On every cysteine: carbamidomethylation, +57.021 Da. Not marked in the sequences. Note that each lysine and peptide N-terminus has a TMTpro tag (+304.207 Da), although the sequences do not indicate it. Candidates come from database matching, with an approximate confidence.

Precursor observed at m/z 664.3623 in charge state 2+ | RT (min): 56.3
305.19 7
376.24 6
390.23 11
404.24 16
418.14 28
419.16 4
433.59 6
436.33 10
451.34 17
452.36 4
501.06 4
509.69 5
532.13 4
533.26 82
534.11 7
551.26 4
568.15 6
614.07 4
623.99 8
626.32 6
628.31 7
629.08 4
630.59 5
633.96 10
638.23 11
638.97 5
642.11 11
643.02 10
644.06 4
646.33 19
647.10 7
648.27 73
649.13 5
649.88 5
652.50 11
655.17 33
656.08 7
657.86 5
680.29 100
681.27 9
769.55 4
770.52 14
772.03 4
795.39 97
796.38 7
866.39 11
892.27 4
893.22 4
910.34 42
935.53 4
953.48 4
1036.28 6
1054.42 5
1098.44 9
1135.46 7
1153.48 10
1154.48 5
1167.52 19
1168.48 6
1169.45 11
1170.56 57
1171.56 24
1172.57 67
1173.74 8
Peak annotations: y6 680.29; y8 910.34; b1 418.14; b3 648.27; b5 866.39; b6 953.48; b7 1054.42; b8 1153.48; y8-H2O 892.27; b6-H2O 935.53; b8-H2O 1135.46; a1 390.23; y5 or b2 533.26; y7 or b4 795.39; p-H2O^2 655.17; b1 iso1 419.16; b3 iso1 649.13; y6 iso1 681.27; b8 iso1 1154.48
Proposed peptide: LN[Deamidated]DFASTVR (less likely)
Precursor neutral mass: 1326.710 Da

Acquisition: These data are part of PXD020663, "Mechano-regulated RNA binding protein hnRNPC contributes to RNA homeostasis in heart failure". Sample from Homo sapiens. Peptides were generated by digestion with trypsin. Fragmentation by CID; spectra measured on Orbitrap Fusion Lumos. Fragment m/z values are accurate only to about 0.5.